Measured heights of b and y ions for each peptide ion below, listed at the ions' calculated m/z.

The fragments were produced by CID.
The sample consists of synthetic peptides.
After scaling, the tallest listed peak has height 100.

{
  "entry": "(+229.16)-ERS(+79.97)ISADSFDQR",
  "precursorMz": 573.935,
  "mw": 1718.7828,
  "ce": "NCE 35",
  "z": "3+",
  "ms2": [[175.119, 2, "y_1"], [258.161, 2, "b_2^2"], [303.178, 48, "y_2"], [341.660, 4, "b_3^2"], [359.213, 3, "b_1"], [384.170, 4, "y_6^2"], [419.688, 1, "y_7^2"], [441.718, 3, "b_5^2"], [477.236, 4, "b_6^2"], [515.314, 2, "b_2"], [534.750, 31, "b_7^2"], [565.273, 3, "y_4"], [651.800, 5, "b_9^2"], [652.305, 12, "y_5"], [681.296, 3, "y_11^2"], [709.314, 100, "b_10^2"], [767.332, 4, "y_6"], [773.343, 2, "b_11^2"], [838.369, 5, "y_7"], [925.401, 5, "y_8"], [1038.485, 2, "y_9"]]
}

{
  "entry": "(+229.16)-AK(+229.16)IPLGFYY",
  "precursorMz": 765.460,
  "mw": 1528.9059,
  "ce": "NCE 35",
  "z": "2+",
  "ms2": [[301.207, 2, "b_1"], [345.145, 4, "y_2"], [434.805, 2, "b_4^2"], [491.347, 28, "b_5^2"], [519.857, 39, "b_6^2"], [593.392, 100, "b_7^2"], [658.465, 25, "b_2"], [662.318, 3, "y_5"], [674.923, 100, "b_8^2"], [759.371, 1, "y_6"], [771.549, 16, "b_3"], [872.455, 2, "y_7"], [981.686, 5, "b_5"], [1038.708, 6, "b_6"], [1185.776, 7, "b_7"], [1229.713, 3, "y_8"]]
}

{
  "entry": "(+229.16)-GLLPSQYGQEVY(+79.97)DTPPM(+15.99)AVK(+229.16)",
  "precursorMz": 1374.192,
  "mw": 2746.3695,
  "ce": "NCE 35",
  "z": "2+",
  "ms2": [[400.276, 8, "b_2"], [475.344, 7, "y_2"], [513.360, 41, "b_3"], [546.381, 9, "y_3"], [610.413, 1, "b_4"], [693.417, 2, "y_4"], [697.445, 5, "b_5"], [790.469, 10, "y_5"], [825.503, 11, "b_6"], [880.411, 5, "y_13^2"], [887.522, 69, "y_6"], [988.567, 11, "b_7"], [988.570, 78, "y_7"], [1045.588, 4, "b_8"], [1069.489, 3, "y_16^2"], [1103.597, 13, "y_8"], [1118.016, 6, "y_17^2"], [1173.646, 10, "b_9"], [1174.558, 3, "y_18^2"], [1231.100, 2, "y_19^2"], [1302.689, 18, "b_10"], [1346.626, 23, "y_9"], [1401.758, 31, "b_11"], [1574.737, 5, "y_11"], [1644.787, 18, "b_12"], [1702.796, 1, "y_12"], [1759.818, 100, "y_13"], [1860.862, 20, "b_14"], [1922.881, 3, "y_14"], [1957.915, 1, "b_15"]]
}

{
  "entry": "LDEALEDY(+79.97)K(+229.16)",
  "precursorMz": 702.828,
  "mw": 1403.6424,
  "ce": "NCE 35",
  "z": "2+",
  "ms2": [[229.118, 5, "b_2"], [358.161, 10, "b_3"], [376.276, 29, "y_1"], [429.198, 41, "b_4"], [432.191, 4, "y_4^2"], [488.733, 12, "y_5^2"], [524.252, 24, "y_6^2"], [542.282, 31, "b_5"], [588.773, 20, "y_7^2"], [619.305, 54, "y_2"], [646.286, 4, "y_8^2"], [671.325, 35, "b_6"], [734.332, 100, "y_3"], [786.352, 17, "b_7"], [863.375, 45, "y_4"], [976.459, 62, "y_5"], [1029.381, 12, "b_8"], [1047.496, 24, "y_6"], [1176.539, 2, "y_7"]]
}

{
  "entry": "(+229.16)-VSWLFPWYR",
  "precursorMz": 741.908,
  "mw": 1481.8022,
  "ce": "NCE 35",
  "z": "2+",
  "ms2": [[329.239, 26, "b_1"], [338.182, 3, "y_2"], [416.271, 19, "b_2"], [524.262, 2, "y_3"], [602.350, 32, "b_3"], [621.314, 42, "y_4"], [715.434, 72, "b_4"], [768.383, 34, "y_5"], [862.502, 100, "b_5"], [881.467, 28, "y_6"], [959.555, 3, "b_6"], [1067.546, 24, "y_7"], [1145.635, 15, "b_7"], [1154.578, 83, "y_8"], [1308.698, 10, "b_8"]]
}

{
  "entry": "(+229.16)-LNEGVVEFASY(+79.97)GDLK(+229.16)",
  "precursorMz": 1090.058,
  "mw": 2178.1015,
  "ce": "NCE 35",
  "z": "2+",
  "ms2": [[343.254, 15, "b_1"], [376.276, 58, "y_1"], [457.297, 14, "b_2"], [489.360, 84, "y_2"], [531.757, 4, "y_7^2"], [586.340, 45, "b_3"], [604.387, 11, "y_3"], [605.291, 5, "y_8^2"], [643.361, 31, "b_4"], [661.408, 18, "y_4"], [669.813, 6, "y_9^2"], [719.347, 12, "y_10^2"], [742.430, 48, "b_5"], [768.881, 4, "y_11^2"], [797.392, 8, "y_12^2"], [841.498, 62, "b_6"], [861.913, 20, "y_13^2"], [904.438, 15, "y_5"], [918.935, 19, "y_14^2"], [970.541, 71, "b_7"], [991.470, 80, "y_6"], [1062.507, 100, "y_7"], [1117.609, 33, "b_8"], [1188.646, 33, "b_9"], [1209.575, 45, "y_8"], [1275.678, 13, "b_10"], [1338.618, 12, "y_9"], [1437.686, 35, "y_10"], [1518.708, 9, "b_11"], [1536.755, 9, "y_11"], [1575.729, 7, "b_12"], [1593.776, 29, "y_12"], [1690.756, 57, "b_13"], [1722.819, 4, "y_13"], [1803.840, 23, "b_14"], [1836.862, 10, "y_14"]]
}